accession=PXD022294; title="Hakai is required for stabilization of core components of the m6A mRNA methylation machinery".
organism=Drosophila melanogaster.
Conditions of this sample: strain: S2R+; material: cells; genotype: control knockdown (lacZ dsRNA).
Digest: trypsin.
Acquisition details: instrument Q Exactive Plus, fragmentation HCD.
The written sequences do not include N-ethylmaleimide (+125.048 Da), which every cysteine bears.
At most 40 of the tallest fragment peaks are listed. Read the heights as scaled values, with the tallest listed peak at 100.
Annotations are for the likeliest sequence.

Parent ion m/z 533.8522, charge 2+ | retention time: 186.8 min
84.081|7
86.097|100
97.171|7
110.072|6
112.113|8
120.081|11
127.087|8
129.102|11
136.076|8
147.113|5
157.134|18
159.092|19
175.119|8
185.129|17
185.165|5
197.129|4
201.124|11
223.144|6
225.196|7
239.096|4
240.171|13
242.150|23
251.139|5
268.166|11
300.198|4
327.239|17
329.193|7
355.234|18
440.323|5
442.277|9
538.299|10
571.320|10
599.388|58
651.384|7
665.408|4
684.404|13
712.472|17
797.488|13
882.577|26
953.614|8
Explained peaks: Imm-L/I = 86.097 | y5 = 599.388 | y8 = 882.577 | b3 = 242.150 | b4 = 355.234 | a2 = 157.134 | b2 = 185.129 | y6 = 712.472 | a4 = 327.239 | y1 = 175.119 | y9 = 953.614 | y5^2+ = 300.198
Ranked matches:
* LAGLLPILTR [near certain, 99%]
Modified residues: none | Monoisotopic mass: 1065.6910 Da | Error: -1.1 ppm | Matched intensity: 57% | Backbone bonds with an ion: 6 of 9 | Measured neutral mass: 1065.690 Da | Residues whose order the peaks leave open: P6-T9